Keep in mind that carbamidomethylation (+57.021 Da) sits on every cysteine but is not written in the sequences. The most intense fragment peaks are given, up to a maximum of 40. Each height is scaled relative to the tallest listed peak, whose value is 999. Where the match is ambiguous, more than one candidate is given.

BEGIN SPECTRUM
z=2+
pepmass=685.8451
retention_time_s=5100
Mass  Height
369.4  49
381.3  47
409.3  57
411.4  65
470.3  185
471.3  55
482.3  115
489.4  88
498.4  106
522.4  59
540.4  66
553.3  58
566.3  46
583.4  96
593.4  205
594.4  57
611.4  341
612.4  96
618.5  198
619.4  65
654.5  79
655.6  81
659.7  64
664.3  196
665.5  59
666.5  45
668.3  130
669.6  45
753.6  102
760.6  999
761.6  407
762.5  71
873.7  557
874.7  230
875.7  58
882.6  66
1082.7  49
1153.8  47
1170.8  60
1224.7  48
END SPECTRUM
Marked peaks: none
Proposed peptide: unknown
Neutral mass: 1369.676 Da

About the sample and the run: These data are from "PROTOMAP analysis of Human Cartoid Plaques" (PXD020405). Taxon: Homo sapiens. Experimental condition: material: carotid atherosclerotic plaque tissue; clinical group: carotid atherosclerosis; method: SDS-PAGE in-gel tryptic digest, label-free LC-MS/MS; fraction: gel band 14. Cleaved with trypsin. Ion dissociation was performed by CID. Fragments were measured at unit resolution, so match them within 0.5 m/z.